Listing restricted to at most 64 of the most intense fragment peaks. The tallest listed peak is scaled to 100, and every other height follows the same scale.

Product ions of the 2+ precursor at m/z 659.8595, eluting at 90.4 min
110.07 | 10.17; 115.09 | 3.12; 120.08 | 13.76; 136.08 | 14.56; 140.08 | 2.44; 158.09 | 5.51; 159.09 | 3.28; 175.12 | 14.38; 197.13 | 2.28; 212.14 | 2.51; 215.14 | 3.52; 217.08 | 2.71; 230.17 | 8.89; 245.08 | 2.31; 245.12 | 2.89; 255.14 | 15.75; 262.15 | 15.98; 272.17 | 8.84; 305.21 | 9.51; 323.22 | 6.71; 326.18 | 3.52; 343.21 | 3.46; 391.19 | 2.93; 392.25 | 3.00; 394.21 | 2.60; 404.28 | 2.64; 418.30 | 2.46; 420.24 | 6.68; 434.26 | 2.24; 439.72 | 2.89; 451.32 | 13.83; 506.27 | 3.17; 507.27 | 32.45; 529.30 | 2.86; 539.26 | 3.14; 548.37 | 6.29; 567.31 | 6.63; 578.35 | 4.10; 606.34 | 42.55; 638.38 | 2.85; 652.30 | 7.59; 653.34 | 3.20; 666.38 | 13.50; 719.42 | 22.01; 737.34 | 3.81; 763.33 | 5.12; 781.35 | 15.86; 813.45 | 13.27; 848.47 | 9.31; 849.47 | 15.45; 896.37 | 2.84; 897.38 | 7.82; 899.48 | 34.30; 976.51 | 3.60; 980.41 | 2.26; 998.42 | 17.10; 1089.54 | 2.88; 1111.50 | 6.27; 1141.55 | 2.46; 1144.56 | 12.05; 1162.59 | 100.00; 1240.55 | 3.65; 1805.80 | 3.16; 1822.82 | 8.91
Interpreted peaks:
175.12: y1 +R
272.17: y2 +P
343.21: y3 +A
506.27: y4 +Y
653.34: y5 +F
899.48: y7 +FV
420.24: b1 +[TMTpro]-D
567.31: b2 +F
666.38: b3 +V
813.45: b4 +F
976.51: b5 +Y
158.09: y1-NH3
255.14: y2-NH3
326.18: y3-NH3
245.12: y4-NH3^2
392.25: a1
638.38: a3
394.21: int FVF
120.08: Imm-F
136.08: Imm-Y
305.21: whole tag
Rank 1: [TMTpro]-DFVFYAPR (confidence 99%)
Modified residues: a TMTpro tag on the N-terminus; Chemical formula: C58[13C]7H92N12[15N]2O15; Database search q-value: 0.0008; Neutral mass: 1317.704 Da; Residues the ladder does not order: none

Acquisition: The sample was obtained from Mus musculus. The sample: material: chondrocytes; extract: total protein (unenriched); fraction: 10. Cleaved with trypsin. Acquisition instrument: Orbitrap Fusion Lumos.